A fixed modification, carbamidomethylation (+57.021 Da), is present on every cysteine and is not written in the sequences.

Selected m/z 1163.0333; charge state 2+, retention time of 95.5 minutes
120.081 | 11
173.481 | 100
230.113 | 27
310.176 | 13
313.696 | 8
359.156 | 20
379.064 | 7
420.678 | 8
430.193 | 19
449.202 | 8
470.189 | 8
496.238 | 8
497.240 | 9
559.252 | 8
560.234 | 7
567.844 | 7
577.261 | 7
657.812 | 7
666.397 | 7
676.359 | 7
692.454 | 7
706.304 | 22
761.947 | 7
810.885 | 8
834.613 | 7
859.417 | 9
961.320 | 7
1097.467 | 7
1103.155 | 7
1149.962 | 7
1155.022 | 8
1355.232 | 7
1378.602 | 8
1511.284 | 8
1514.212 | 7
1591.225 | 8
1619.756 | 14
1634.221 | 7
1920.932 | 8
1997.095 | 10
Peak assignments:
- y2, 310.176
- y4, 496.238
- y7, 859.417
- y15, 1619.756
- b2, 230.113
- b3, 359.156
- b4, 430.193
- b5, 577.261
- b6, 706.304
- b5-H2O, 559.252
- b5-NH3, 560.234
- imm F, 120.081
Best candidate: TQEAFEPVYSDGAASYIADYK (90%)
Theoretical neutral mass: 2324.0485 Da; Error: +1.5 ppm; Matched intensity: 35%; Bonds covered: 8 of 20; Species: Chlamydomonas reinhardtii

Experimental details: The sample was taken from Chlamydomonas reinhardtii. Recorded for this sample: material: soluble secretome of mating gametes; extract: SDS-PAGE gel slice, tryptic digest. enzyme=trypsin. The instrument was Orbitrap Fusion, and the fragmentation method was HCD.